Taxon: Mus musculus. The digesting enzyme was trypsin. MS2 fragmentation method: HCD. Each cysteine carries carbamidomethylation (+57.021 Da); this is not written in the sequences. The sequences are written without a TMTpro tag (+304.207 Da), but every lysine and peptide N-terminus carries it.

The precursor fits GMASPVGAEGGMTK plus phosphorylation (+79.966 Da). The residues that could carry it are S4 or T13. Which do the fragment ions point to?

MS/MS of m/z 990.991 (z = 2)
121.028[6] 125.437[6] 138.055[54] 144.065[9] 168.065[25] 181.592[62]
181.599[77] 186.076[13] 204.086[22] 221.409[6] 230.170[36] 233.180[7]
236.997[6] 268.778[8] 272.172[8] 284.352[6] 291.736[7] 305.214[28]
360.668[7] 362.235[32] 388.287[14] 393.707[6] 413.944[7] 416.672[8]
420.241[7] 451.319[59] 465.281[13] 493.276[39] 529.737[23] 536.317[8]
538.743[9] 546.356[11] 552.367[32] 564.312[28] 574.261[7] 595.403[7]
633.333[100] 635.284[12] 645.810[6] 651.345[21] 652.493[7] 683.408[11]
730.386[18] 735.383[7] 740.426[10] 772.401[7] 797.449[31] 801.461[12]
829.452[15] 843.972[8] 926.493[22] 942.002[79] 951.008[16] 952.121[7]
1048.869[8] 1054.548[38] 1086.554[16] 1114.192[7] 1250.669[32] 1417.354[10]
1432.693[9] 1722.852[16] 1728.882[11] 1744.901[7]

site: S4 | peptide: GMAS[Phospho]PVGAEGGMTK. Compatible with y2 at 552.367, y8 at 1054.548 and y10 at 1250.669: S4. Not compatible: T13.

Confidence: 99%
Fragment matches: tag ion = 305.21; b1 = 362.24; y1 = 451.32; a2 = 465.28; b2 = 493.28; a3 = 536.32; y2 = 552.37; b3 = 564.31; b4-H3PO4 = 633.33; y3 = 683.41; b5-H3PO4 = 730.39; y4 = 740.43; y5 = 797.45; b6-H3PO4 = 829.45; y6 = 926.49; precursor-H3PO4++ = 942.00; y8 = 1054.55; b9-H3PO4 = 1086.55; y10 = 1250.67; b13-H3PO4 = 1432.69